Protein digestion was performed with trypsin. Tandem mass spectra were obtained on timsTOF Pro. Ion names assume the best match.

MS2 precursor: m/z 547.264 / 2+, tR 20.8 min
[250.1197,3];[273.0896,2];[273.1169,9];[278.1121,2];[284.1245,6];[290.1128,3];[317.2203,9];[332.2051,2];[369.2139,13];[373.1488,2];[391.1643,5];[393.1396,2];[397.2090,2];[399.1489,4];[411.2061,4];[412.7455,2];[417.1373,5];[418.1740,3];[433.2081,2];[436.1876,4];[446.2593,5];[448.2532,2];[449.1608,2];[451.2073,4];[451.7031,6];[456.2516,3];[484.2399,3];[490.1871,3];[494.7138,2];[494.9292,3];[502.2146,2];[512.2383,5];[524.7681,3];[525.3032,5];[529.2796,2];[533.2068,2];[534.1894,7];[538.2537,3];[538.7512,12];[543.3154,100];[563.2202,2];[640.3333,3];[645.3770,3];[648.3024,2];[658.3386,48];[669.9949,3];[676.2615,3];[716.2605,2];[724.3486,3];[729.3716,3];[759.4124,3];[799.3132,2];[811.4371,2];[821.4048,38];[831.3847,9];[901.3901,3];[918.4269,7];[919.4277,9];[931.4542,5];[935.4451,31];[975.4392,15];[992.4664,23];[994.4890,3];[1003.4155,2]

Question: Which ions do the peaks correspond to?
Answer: 317.22 is y3 +GIK | 446.26 is y4 +E | 543.32 is y5 +P | 658.34 is y6 +D | 821.40 is y7 +Y | 411.21 is y7²⁺ | 935.45 is y8 +N | 273.12 is b3 +SAN | 436.19 is b4 +Y | 525.30 is y5-H2O | 640.33 is y6-H2O | 918.43 is y8-NH3 | 418.17 is b4-H2O | 533.21 is b5-H2O | 534.19 is b5-NH3 | 538.25 is precursor-H2O²⁺ | 538.75 is precursor-NH3²⁺ | 250.12 is internal NY-CO | 278.11 is internal NY | 284.12 is internal PEG | 393.14 is internal NYD | 397.21 is internal PEGI | 399.15 is internal DPEG

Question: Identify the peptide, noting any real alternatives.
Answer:
1. SANYDPEGIK (confidence 0.99)